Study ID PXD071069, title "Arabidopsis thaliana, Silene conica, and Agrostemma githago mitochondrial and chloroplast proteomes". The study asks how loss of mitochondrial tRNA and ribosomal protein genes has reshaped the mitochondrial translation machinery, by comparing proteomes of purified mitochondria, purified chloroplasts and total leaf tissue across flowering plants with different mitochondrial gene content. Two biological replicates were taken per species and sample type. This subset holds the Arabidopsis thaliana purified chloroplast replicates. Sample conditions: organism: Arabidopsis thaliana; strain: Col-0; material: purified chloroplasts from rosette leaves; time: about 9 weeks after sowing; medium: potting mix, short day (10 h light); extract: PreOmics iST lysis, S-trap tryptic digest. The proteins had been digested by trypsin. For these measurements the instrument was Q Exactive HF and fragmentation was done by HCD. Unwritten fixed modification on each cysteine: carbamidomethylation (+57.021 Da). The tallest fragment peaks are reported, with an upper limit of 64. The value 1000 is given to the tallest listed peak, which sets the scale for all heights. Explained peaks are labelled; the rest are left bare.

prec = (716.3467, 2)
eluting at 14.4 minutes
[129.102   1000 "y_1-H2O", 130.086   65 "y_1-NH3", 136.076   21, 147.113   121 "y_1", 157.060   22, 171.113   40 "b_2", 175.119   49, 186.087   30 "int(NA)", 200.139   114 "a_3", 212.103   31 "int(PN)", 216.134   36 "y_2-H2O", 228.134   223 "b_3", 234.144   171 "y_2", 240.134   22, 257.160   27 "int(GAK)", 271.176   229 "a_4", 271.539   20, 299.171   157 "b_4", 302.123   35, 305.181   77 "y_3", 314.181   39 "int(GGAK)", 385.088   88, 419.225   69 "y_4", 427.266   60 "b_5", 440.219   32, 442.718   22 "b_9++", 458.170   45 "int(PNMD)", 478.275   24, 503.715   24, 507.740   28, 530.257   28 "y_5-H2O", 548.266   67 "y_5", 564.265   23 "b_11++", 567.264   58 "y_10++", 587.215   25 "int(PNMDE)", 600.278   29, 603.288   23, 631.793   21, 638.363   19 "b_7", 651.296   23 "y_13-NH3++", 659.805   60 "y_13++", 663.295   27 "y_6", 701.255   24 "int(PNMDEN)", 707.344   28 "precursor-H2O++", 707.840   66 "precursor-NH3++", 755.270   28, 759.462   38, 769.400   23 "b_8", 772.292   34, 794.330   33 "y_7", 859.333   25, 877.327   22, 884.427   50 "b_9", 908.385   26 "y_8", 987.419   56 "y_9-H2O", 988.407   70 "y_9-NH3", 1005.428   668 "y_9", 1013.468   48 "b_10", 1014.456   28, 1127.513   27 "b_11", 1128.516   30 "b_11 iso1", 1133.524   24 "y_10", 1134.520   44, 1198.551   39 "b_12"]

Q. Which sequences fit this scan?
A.
1. LGGAKPNMDENASK, 0.99

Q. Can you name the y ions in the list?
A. y1, y2, y3, y4, y5, y6, y7, y8, y9, y10 and y13.

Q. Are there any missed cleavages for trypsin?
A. No.

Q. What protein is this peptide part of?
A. Inner membrane protein ALBINO3, chloroplastic (ALB3, Q8LBP4, Arabidopsis thaliana), residues 355 to 368; the same sequence is also encoded elsewhere (other genes: 2).

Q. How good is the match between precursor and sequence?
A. Computed m/z 716.3485, giving -2.5 ppm error.